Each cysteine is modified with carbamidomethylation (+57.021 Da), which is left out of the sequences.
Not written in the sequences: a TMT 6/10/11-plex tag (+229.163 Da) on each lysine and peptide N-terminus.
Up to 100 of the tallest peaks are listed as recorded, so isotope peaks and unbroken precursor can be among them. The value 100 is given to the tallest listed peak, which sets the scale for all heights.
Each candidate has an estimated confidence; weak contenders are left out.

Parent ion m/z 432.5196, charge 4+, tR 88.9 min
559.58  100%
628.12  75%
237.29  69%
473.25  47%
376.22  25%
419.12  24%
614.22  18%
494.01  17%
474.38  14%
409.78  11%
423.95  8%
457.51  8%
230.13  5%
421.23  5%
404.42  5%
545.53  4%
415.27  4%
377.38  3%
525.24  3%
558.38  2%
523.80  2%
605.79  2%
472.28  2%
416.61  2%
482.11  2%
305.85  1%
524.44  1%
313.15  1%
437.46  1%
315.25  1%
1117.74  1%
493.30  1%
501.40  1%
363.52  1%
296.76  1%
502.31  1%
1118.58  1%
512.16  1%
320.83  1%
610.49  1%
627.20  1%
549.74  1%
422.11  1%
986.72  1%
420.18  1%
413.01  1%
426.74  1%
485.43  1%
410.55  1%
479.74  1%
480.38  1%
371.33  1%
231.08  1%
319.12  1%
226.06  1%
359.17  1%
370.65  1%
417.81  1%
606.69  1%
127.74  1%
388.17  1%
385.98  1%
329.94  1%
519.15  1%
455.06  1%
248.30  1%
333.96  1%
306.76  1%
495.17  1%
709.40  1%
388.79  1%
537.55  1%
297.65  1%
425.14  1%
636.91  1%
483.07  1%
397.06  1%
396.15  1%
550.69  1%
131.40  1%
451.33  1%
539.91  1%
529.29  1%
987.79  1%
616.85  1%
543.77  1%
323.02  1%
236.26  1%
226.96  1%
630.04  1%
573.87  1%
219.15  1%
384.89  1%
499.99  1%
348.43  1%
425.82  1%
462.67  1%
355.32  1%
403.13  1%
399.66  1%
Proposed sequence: RILNFLMHPK, probability 99%
Modifications: only the fixed ones | Calculated mass: 1726.0482 Da | Error: +0.6 ppm | From protein: Protein DEK (DEK, P35659) | Protein positions: 178-187 | Observed mass: 1726.049 Da | Residues the ladder does not order: R1-L3, N4-L6
Peak assignments: y2(2+) (237.29), y1 (376.22), y1 isotope (377.38), y2 (473.25), y2 isotope (474.38), b6(2+) (494.01), y7(2+) (558.38), b7(2+) (559.58), y8-H2O(2+) (605.79), b8(2+) (628.12)

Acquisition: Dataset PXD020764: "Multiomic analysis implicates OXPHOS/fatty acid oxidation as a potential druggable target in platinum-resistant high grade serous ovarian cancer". organism=Homo sapiens. Recorded for this sample: material: cells; health: high grade serous ovarian cancer; extract: acetyl-lysine peptide enrichment (acetylome); multiplexed conditions: cell line pairs (platinum-sensitive and resistant), carboplatin 8 h, 24 h or vehicle, plus bridge channel. The digesting enzyme was trypsin. Instrument = Orbitrap Fusion; fragmentation = CID. Expect fragment mass errors of up to 0.5 m/z.